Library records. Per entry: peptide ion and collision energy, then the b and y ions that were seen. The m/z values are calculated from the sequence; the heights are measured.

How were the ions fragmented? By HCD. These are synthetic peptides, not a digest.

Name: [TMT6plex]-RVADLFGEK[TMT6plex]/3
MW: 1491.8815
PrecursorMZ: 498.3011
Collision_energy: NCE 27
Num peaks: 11
336.206 100 b4 2+
376.276 13 y1
392.748 10 b5 2+
466.282 13 b6 2+
494.793 3 b7 2+
505.318 7 y2
559.314 3 b8 2+
562.340 33 y3
671.404 3 b4
709.408 7 y4
822.492 23 y5

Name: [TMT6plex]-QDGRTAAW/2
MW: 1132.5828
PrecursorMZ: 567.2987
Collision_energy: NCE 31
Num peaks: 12
205.097 42 y1
276.134 23 y2
343.693 21 b4 2+
358.229 14 b1
394.217 17 b5 2+
429.735 15 b6 2+
465.254 46 b7 2+
473.256 88 b2
530.277 7 b3
661.342 100 y6
776.369 28 y7
929.500 6 b7

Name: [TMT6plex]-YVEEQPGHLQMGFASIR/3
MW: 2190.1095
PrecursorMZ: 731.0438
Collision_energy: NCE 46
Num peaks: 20
175.119 64 y1
288.203 8 y2
375.235 6 y3
393.234 97 b1
446.272 7 y4
492.302 71 b2
585.293 3 b8 2+
593.341 25 y5
621.345 100 b3
650.362 15 y6
750.387 68 b4
781.403 17 y7
878.446 50 b5
909.461 18 y8
975.498 5 b6
1022.545 14 y9
1032.520 13 b7
1159.604 3 y10
1216.625 2 y11
1313.678 4 y12

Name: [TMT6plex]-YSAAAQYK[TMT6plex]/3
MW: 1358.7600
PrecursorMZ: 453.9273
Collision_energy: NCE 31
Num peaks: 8
376.276 76 y1
480.266 15 b2
539.339 100 y2
551.303 90 b3
622.340 55 b4
667.398 36 y3
693.377 14 b5
738.435 11 y4

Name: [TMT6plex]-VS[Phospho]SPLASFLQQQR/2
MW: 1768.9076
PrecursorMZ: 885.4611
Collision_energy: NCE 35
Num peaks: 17
175.119 47 y1
303.178 14 y2
329.239 100 b1
431.236 13 y3
496.237 14 b2
559.295 13 y4
583.269 10 b3
672.379 10 y5
793.406 6 b5
819.447 15 y6
864.443 10 b6
906.479 20 y7
977.516 15 y8
1090.600 5 y9
1187.653 48 y10
1211.627 4 b9
1274.685 30 y11

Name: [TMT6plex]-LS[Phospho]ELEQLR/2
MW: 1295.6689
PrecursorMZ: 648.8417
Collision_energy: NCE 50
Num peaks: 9
175.119 100 y1
288.203 17 y2
343.254 48 b1
416.262 28 y3
545.304 7 y4
639.295 3 b3
658.388 18 y5
752.379 3 b4
787.431 3 y6

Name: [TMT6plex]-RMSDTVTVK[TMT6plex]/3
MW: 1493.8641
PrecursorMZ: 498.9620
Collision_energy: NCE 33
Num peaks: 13
193.639 3 b1 2+
360.189 100 b4 2+
376.276 46 y1
410.713 25 b5 2+
460.247 10 b6 2+
475.344 24 y2
510.771 19 b7 2+
560.305 3 b8 2+
576.392 50 y3
675.460 5 y4
719.371 4 b4
776.508 28 y5
820.418 5 b5

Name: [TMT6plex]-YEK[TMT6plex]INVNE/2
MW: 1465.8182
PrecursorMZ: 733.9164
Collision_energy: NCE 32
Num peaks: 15
148.060 1 y1
262.103 14 y2
361.172 3 y3
393.234 14 b1
496.813 31 b4 2+
522.276 14 b2
553.834 100 b5 2+
603.368 98 b6 2+
660.390 93 b7 2+
879.534 7 b3
945.557 11 y6
992.618 5 b4
1074.599 9 y7
1106.661 8 b5
1205.729 3 b6

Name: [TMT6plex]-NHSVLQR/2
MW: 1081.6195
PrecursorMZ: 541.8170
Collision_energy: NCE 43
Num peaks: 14
175.119 100 y1
303.178 12 y2
334.190 27 b4 2+
344.213 43 b1
370.214 5 y6 2+
390.732 7 b5 2+
416.262 11 y3
481.272 28 b2
515.330 12 y4
568.304 64 b3
602.362 26 y5
667.372 41 b4
739.421 28 y6
780.457 20 b5